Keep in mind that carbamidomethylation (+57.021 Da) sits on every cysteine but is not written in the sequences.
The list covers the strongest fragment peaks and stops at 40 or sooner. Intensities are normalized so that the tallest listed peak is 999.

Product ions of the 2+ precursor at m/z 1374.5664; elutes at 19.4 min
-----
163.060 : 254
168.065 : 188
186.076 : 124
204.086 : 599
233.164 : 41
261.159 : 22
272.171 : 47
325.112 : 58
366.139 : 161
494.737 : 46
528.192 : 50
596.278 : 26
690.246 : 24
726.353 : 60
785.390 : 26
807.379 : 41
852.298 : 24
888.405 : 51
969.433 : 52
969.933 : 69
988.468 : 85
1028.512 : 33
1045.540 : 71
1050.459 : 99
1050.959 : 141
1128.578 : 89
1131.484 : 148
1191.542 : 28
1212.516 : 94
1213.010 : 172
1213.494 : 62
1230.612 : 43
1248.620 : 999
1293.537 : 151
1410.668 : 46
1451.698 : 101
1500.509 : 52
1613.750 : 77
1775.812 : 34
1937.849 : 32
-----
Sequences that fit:
1) FLPSN[Glycan:HexNAc2Hex8]GSAPR | high
Modifications: an N-glycan of composition HexNAc2Hex8 on N5
Monoisotopic mass: 2747.1166 Da
Precursor error: +0.6 ppm
Fragment matches: 168.065 oxonium HexNAc-2H2O, 186.076 oxonium HexNAc-H2O, 204.086 oxonium HexNAc, 233.164 a2, 261.159 b2, 272.171 y2, 366.139 oxonium HexHexNAc, 528.192 oxonium Hex2HexNAc, 726.353 Y2 2+, 785.390 y8, 807.379 Y3 2+, 888.405 Y4 2+, 969.433 Y5 2+, 969.933 Y5 2+ iso1, 1045.540 Y0, 1248.620 Y1, 1451.698 Y2, 1613.750 Y3, 1775.812 Y4, 1937.849 Y5

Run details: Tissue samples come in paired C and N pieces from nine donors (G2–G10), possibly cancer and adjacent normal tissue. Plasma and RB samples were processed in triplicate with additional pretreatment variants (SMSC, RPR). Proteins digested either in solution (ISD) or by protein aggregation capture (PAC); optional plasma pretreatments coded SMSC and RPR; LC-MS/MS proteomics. The peptides come from proteins digested with trypsin. Dissociation method: HCD.